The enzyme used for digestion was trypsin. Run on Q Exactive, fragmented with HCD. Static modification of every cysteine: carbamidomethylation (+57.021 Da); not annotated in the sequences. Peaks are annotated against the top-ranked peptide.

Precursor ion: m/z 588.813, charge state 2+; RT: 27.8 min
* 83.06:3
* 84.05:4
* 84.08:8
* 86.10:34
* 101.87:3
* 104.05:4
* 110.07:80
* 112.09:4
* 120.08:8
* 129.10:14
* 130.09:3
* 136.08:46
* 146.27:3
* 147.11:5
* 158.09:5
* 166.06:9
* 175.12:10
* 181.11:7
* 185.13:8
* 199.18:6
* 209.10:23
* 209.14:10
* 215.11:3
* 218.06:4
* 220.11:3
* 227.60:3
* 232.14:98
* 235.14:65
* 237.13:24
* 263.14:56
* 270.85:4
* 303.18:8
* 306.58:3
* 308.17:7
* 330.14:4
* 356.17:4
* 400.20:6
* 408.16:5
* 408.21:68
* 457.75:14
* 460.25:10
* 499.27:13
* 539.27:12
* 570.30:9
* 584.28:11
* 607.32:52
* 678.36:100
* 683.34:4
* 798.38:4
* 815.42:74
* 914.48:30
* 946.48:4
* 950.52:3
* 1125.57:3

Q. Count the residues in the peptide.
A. 10 amino acid residues.

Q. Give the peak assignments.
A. y1 +R at 175.12 | y2 +G at 232.14 | y4 +LD at 460.25 | y5 +F at 607.32 | y6 +A at 678.36 | y7 +H at 815.42 | y7^2 at 408.21 | y8 +V at 914.48 | y8^2 at 457.75 | y9^2 +Y at 539.27 | b2 +VY at 263.14 | b4 +VH at 499.27 | b5 +A at 570.30 | y1-17 at 158.09 | y2-17 at 215.11 | y3-17 at 330.14 | y7-17 at 798.38 | a2 at 235.14 | internal-HA-28 at 181.11 | internal-HA at 209.10 | internal-VH-28 at 209.14 | internal-VH at 237.13 | internal-VHA at 308.17 | internal-HAF at 356.17 | internal-YVH at 400.20 | imm. L/I at 86.10 | imm. H at 110.07 | imm. R-17 at 112.09 | imm. F at 120.08 | imm. Y at 136.08

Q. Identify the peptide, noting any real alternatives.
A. VYVHAFLDGR
Estimated confidence: 0.99

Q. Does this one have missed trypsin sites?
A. The peptide contains none.

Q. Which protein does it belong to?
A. 2,3-bisphosphoglycerate-independent phosphoglycerate mutase (gpmI, B0MGC9, Anaerostipes caccae), residues 151 to 160.